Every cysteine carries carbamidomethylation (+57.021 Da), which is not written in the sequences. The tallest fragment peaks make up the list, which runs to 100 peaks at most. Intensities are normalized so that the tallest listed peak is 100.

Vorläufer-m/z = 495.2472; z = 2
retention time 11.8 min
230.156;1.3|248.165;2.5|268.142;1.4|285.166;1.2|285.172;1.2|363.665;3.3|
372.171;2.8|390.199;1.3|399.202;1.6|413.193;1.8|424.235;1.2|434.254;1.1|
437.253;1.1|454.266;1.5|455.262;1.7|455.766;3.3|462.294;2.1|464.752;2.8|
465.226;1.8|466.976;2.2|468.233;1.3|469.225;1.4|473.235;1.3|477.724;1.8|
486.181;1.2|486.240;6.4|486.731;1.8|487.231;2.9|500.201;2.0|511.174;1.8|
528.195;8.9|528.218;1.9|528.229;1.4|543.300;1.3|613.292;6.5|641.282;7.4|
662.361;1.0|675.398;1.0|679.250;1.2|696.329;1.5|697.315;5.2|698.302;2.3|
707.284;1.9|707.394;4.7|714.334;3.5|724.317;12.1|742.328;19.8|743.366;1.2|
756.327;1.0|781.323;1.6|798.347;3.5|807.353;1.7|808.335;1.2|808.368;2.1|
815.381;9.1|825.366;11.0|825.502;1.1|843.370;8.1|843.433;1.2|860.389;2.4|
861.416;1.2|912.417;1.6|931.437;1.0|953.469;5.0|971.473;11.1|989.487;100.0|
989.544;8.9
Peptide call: RQY(ph)LTTK - confident, 98%
PTMs: phosphorylation on Y3 | Formula: C40H69N12O15P | Calculated monoisotopic mass: 988.4743 Da | Share of listed intensity explained: 64% | Backbone bonds with an ion: 5 of 6 | Protein: tRNA-dihydrouridine(47) synthase [NAD(P)(+)]-like (DUS3L, Q96G46) | Taxon: Homo sapiens | Neutral mass: 988.480 Da | Residues the ladder does not order: R1-Q2
Annotation: 989.487 = prec | 742.328 = b5 | 724.317 = b5-H2O | 825.366 = b6-H2O | 815.381 = y6-H2O | 528.195 = b3 | 843.370 = b6 | 641.282 = b4 | 486.240 = prec-H2O++ | 714.334 = a5 | 248.165 = y2 | 462.294 = y4 | 500.201 = a3 | 413.193 = b6-H2O++ | 486.731 = prec-NH3++ | 511.174 = b3-NH3 | 268.142 = b2-NH3 | 285.166 = b2

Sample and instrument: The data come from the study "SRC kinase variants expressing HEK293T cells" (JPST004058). Species: Homo sapiens. Cleaved with trypsin.